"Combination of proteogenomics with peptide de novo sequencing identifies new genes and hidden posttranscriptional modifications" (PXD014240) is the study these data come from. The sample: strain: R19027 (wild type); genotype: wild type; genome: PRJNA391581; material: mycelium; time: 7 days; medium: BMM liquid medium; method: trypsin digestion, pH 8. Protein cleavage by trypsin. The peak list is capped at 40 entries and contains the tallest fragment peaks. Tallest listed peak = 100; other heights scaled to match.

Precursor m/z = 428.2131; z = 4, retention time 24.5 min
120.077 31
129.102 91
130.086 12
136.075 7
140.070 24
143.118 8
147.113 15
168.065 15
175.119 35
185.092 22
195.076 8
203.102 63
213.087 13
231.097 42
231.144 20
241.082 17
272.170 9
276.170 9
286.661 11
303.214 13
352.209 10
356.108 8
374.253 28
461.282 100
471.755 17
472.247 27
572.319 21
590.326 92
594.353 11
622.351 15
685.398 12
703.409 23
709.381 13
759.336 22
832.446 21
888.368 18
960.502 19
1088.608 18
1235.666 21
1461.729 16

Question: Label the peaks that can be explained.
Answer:
175.12  y1
203.10  a2
213.09  b2-18
231.10  b2
231.14  y4^2+
276.17  internal FK
286.66  y5-18^2+
303.21  y2
352.21  y6^2+
374.25  y3
461.28  y4
471.76  y8-18^2+
472.25  y8-17^2+
572.32  y5-18
590.33  y5
685.40  y6-18
703.41  y6
832.45  y7
960.50  y8
1088.61  y9
1235.67  y10
1461.73  y12-18

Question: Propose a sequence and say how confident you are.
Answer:
  TEEDFKQELESAKR [0.99]

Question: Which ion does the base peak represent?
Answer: That's y4 at m/z 461.282, in other words the last 4 residues (SAKR), charge 1+.

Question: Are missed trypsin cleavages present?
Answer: The missed-cleavage count is 2, with no cut after K6 and K13.

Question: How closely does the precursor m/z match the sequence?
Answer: With a calculated m/z of 428.2140, the error comes to -2.0 ppm.

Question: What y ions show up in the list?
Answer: y1, y2, y3, y4, y5, y6, y7, y8, y9 and y10.